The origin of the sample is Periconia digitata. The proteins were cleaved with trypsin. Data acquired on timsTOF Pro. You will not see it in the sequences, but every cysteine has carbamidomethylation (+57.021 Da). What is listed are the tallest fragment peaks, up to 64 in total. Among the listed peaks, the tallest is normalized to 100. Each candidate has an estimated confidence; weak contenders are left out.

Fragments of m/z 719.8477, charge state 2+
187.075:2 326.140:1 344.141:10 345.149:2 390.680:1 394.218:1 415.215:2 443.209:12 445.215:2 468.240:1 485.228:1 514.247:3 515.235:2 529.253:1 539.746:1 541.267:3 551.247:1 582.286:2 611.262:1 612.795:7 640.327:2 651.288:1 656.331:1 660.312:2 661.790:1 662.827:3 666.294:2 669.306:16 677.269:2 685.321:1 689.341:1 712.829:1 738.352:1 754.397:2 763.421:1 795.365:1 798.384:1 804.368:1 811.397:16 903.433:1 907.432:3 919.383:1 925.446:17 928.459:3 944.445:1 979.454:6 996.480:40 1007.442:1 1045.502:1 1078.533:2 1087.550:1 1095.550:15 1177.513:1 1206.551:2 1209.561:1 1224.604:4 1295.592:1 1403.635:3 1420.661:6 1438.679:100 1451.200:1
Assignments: {"326.140": "b3-H2O", "344.141": "b3", "394.218": "y3-H2O", "415.215": "a4", "443.209": "b4", "514.247": "b5", "541.267": "y4", "611.262": "b6-NH3", "612.795": "y11++", "640.327": "y5", "685.321": "b7", "754.397": "y6", "811.397": "y7", "907.432": "y8-H2O", "925.446": "y8", "979.454": "y9-NH3", "996.480": "y9", "1078.533": "y10-NH3", "1095.550": "y10", "1224.604": "y11", "1438.679": "p"}
Top hit: DVEVANGNVEQHK [very strong]
Formula: C59H95N19O23
Theoretical neutral mass: 1437.6848 Da
Mass error: -2.8 ppm
Matched intensity: 76%
Bond coverage: 8 of 12
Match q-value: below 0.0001
Species: Periconia digitata
Order taken from the database: D1-V2, E10-K13